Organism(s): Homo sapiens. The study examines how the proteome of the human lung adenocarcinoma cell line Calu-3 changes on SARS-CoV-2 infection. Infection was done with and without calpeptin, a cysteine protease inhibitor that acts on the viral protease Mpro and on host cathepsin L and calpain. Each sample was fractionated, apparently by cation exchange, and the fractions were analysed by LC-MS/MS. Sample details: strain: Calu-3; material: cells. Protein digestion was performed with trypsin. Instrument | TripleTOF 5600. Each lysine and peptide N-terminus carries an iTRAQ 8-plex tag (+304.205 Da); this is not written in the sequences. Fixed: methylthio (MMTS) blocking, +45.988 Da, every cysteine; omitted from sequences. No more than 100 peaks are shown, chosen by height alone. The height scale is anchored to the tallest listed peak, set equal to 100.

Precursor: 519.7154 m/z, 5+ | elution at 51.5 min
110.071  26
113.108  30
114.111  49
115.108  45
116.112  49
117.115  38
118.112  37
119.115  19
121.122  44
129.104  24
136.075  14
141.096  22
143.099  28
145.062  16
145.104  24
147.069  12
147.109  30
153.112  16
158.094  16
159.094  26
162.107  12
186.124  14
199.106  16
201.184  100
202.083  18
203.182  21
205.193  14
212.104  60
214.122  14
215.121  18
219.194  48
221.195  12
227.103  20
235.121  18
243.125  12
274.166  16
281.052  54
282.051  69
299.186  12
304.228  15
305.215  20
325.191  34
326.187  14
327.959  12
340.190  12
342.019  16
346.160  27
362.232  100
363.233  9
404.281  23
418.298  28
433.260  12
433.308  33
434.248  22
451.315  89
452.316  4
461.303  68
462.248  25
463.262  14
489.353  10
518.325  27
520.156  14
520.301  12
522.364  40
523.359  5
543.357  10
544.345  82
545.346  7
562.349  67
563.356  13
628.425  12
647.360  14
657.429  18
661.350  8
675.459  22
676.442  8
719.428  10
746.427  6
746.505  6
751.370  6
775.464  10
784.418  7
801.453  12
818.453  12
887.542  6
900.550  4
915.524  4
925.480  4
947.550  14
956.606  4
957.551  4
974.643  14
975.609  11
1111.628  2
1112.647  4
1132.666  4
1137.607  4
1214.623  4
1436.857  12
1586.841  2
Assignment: GVTIASGGVLPNIHPELLAK
How sure: good, 90%
PTMs: only the fixed ones
Formula: C104[13C]14H200N30[15N]2O32
Theoretical neutral mass: 2593.5417 Da
Bond coverage: 6 of 19
Protein: Core histone macro-H2A.1 (MACROH2A1, O75367)
Protein positions: 97-116
Peak annotations:
451.315 → y1
522.364 → y2
362.232 → b1
461.303 → b2
562.349 → b3
947.550 → b8
956.606 → y6-18
544.345 → b3-18
657.429 → b4-18
915.524 → b16-17(2+)
433.308 → a2
202.083 → internal-SGG
340.190 → internal-PEL
462.248 → internal-PNIH
110.071 → H immonium
305.215 → cleaved tag
113.108 → tag reporter
114.111 → tag reporter
115.108 → tag reporter
116.112 → tag reporter
117.115 → tag reporter
118.112 → tag reporter
119.115 → tag reporter
121.122 → tag reporter
363.233 → b1 13C
452.316 → y1 13C
545.346 → b3-18 13C
563.356 → b3 13C